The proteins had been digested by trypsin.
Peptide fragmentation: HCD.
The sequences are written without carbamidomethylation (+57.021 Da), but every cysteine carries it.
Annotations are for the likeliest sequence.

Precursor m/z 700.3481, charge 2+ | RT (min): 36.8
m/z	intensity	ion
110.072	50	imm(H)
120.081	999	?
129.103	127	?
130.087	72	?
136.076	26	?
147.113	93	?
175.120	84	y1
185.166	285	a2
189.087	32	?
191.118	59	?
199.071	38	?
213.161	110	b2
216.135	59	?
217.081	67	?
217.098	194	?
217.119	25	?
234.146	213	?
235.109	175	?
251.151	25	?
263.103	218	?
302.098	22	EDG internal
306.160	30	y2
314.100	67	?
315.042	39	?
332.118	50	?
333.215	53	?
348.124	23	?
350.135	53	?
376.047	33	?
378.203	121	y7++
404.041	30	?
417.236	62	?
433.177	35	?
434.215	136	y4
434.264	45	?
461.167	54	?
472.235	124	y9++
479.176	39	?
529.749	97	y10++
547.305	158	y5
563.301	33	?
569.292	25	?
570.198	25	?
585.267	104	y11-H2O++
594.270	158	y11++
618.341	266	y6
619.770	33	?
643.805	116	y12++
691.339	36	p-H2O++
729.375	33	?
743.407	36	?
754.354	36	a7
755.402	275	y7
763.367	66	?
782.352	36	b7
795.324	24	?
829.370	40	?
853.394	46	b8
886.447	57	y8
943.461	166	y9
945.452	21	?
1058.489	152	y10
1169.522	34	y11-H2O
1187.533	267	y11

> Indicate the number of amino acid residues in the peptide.
13 residues long.

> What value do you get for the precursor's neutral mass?
Applying (m/z − 1.00728) × 2 yields 1398.682 Da.

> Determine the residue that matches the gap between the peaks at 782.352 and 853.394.
The gap amounts to 71.042; the matching residue is alanine (A) at residue mass 71.037.

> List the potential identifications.
LVEDGMHALGAMR
Confidence: 99%

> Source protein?
Vacuolar fusion protein MON1 homolog B (MON1B, Q7L1V2), residues 369 to 381.